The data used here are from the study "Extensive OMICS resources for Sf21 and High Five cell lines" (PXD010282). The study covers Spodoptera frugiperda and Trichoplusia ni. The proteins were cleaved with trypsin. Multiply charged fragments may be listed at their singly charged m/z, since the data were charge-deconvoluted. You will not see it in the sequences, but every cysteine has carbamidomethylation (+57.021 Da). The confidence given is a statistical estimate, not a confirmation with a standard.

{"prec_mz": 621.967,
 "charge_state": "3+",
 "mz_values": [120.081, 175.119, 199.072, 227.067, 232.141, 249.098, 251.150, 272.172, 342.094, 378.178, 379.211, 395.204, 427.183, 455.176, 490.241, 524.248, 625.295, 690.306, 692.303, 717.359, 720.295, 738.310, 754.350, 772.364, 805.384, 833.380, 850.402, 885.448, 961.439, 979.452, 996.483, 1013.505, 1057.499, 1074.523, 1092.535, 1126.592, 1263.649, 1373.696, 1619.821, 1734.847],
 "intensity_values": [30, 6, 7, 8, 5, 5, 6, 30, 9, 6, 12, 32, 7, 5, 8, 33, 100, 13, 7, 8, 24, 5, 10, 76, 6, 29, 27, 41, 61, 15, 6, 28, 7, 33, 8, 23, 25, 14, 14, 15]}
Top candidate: EDDLQHLQLFTEYGR
Reliability: very high, 99%
Next best: none found
Molecular formula: C82H122N22O28 | Matched intensity: 84% | Bond coverage: 12 of 14 | Residues whose order the peaks leave open: D3-Q5
Explained peaks:
- 120.081: F immonium
- 175.119: y1+
- 227.067: b2-H2O+
- 232.141: y2+
- 251.150: HL internal
- 342.094: b3-H2O+
- 378.178: y3-NH3+
- 379.211: LQH internal
- 395.204: y3+
- 455.176: b4-H2O+
- 524.248: y4+
- 625.295: y5+
- 720.295: b6-H2O+
- 738.310: b6+
- 754.350: y6-H2O+
- 772.364: y6+
- 833.380: b7-H2O+
- 885.448: y7+
- 961.439: b8-H2O+
- 979.452: b8+
- 996.483: y8-NH3+
- 1013.505: y8+
- 1074.523: b9-H2O+
- 1092.535: b9+
- 1126.592: y9+
- 1263.649: y10+
- 1373.696: y11-H2O+
- 1619.821: y13+
- 1734.847: y14+